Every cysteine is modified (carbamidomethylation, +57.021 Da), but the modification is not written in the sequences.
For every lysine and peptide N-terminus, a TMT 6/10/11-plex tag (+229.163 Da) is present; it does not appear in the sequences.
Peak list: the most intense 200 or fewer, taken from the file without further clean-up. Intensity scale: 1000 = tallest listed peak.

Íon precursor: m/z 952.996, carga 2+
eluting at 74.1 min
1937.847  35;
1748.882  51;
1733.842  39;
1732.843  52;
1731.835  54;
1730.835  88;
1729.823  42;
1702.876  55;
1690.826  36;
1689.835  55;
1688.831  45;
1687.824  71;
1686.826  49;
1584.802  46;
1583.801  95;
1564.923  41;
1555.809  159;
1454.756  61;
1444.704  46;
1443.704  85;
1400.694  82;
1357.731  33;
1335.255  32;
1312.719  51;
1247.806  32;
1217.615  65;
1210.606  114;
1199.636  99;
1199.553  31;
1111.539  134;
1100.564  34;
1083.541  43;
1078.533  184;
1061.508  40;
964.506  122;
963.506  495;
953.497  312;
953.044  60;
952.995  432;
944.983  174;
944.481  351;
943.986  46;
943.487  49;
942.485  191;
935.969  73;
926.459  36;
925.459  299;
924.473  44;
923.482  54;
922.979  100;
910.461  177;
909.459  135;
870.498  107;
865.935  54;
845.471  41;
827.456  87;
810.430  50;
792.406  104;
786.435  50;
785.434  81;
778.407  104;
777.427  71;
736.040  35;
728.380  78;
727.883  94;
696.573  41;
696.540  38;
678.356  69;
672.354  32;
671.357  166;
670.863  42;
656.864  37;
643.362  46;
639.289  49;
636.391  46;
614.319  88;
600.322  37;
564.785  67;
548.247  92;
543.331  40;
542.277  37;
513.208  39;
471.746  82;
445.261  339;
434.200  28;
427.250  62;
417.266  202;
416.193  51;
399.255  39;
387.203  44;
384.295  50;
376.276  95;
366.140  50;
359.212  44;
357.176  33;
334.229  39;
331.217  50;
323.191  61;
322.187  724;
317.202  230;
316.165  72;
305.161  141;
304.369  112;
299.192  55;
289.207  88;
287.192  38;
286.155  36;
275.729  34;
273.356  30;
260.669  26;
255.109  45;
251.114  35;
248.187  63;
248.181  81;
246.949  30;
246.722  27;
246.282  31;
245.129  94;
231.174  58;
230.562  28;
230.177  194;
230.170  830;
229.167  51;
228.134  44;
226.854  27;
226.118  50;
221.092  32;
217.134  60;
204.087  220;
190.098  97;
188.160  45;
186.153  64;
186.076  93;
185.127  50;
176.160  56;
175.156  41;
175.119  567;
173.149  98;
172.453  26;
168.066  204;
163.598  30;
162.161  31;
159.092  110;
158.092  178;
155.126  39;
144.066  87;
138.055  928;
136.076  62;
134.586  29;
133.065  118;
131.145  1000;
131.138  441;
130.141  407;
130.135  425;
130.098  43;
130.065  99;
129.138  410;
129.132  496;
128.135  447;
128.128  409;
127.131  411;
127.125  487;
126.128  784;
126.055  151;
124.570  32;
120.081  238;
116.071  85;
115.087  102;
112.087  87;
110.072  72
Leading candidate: SQPERDWVLNEFR
Certainty: 99%
Other contenders: nothing close
Mods: only the fixed ones | Chemical formula: C82[13C]4H130N23[15N]O25 | Matched intensity: 67% | Bond coverage: 11 of 12 | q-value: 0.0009 | Protein: Probable ATP-dependent RNA helicase DDX17 (DDX17, Q92841) | Location: 453-465 | Protein's organism: Homo sapiens | Neutral mass: 1903.977 Da
Fragment ions:
112.087	imm(R-NH3)
120.081	imm(F)
126.128	reporter ion
127.125	reporter ion
127.131	reporter ion
128.128	reporter ion
128.135	reporter ion
129.132	reporter ion
129.138	reporter ion
130.135	reporter ion
130.141	reporter ion
131.138	reporter ion
131.145	reporter ion
158.092	y1-NH3+
159.092	imm(W)
175.119	y1+
226.118	int QP
228.134	int LN
230.170	whole tag
231.174	whole tag isotope
286.155	int WV
289.207	a1+
305.161	y2-NH3+
317.202	b1+
322.187	y2+
323.191	y2+ isotope
357.176	int LNE
417.266	a2+
427.250	b2-H2O+
434.200	y3-NH3+
445.261	b2+
471.746	b6++
548.247	y4-NH3+
564.785	b7++
614.319	b8++
643.362	a4+
670.863	b9++
671.357	b4+
678.356	y5+
727.883	b10++
728.380	b10++ isotope
777.427	y6+
792.406	b11++
810.430	b5-NH3+
827.456	b5+
865.935	b12++
924.473	b6-H2O+
925.459	b6-NH3+
926.459	b6-NH3+ isotope
942.485	b6+
943.487	b6+ isotope
944.481	prec-NH3++
944.983	prec-NH3++ isotope
952.995	prec++
953.497	prec++ isotope
963.506	y7+
964.506	y7+ isotope
1061.508	y8-NH3+
1078.533	y8+
1111.539	b7-NH3+
1210.606	b8-NH3+
1217.615	y9-NH3+
1443.704	y11-NH3+
1444.704	y11-NH3+ isotope
1454.756	b10+
1555.809	a11+
1583.801	b11+
1584.802	b11+ isotope

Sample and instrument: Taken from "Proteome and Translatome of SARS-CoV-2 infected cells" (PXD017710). The sample was obtained from Homo sapiens. Experimental condition: run type: fraction series; material: cells; fraction: 4. The digestion used trypsin. The fragmentation method was HCD, and the measurements were made on Q Exactive HF.